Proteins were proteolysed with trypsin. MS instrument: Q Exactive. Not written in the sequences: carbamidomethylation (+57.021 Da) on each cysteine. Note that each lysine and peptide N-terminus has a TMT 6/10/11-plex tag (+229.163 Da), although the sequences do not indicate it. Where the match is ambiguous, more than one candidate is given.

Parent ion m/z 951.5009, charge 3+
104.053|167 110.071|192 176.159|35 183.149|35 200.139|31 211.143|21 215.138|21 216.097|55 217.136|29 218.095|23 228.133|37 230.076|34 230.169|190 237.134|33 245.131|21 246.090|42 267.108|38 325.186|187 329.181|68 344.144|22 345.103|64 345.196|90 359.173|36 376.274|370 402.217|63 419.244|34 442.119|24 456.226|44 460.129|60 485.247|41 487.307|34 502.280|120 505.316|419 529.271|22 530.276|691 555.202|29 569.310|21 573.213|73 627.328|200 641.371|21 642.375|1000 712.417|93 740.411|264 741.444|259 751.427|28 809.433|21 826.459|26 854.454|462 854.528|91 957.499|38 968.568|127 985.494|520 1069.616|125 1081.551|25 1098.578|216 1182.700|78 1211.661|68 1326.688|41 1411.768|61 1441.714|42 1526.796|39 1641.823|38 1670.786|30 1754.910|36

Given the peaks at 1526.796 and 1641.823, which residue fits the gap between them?
The match is aspartate (D): gap 115.027, residue mass 115.027.

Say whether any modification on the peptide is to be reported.
No, none.

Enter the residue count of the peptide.
The peptide is 22 residues long.

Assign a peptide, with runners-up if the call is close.
- DGQPLNMILDDGGDLTNLVHEK (confidence 0.99)

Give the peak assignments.
| m/z | ion |
|---|---|
| 104.053 | imm. M |
| 110.071 | imm. H |
| 183.149 | internal PL-CO |
| 200.139 | internal LN-CO |
| 211.143 | internal PL |
| 215.138 | internal LT |
| 216.097 | internal TN |
| 217.136 | internal MI-CO |
| 218.095 | internal NM-CO |
| 228.133 | internal LN |
| 230.076 | internal DGG |
| 230.169 | cleaved tag |
| 237.134 | internal VH |
| 245.131 | internal MI |
| 246.090 | internal NM |
| 267.108 | internal HE |
| 325.186 | internal PLN |
| 329.181 | internal LTN |
| 344.144 | internal LDD |
| 345.103 | internal DDGG |
| 345.196 | b1 |
| 359.173 | internal LNM |
| 376.274 | y1 |
| 402.217 | b2 |
| 456.226 | internal PLNM |
| 487.307 | y2-H2O |
| 502.280 | a3 |
| 505.316 | y2 |
| 530.276 | b3 |
| 569.310 | internal PLNMI |
| 627.328 | b4 |
| 642.375 | y3 |
| 712.417 | a5 |
| 740.411 | b5 |
| 741.444 | y4 |
| 826.459 | a6 |
| 854.454 | b6 |
| 854.528 | y5 |
| 957.499 | a7 |
| 968.568 | y6 |
| 985.494 | b7 |
| 1069.616 | y7 |
| 1081.551 | b8-NH3 |
| 1098.578 | b8 |
| 1182.700 | y8 |
| 1211.661 | b9 |
| 1326.688 | b10 |
| 1411.768 | y11 |
| 1441.714 | b11 |
| 1526.796 | y12 |
| 1641.823 | y13 |
| 1670.786 | b14 |
| 1754.910 | y14 |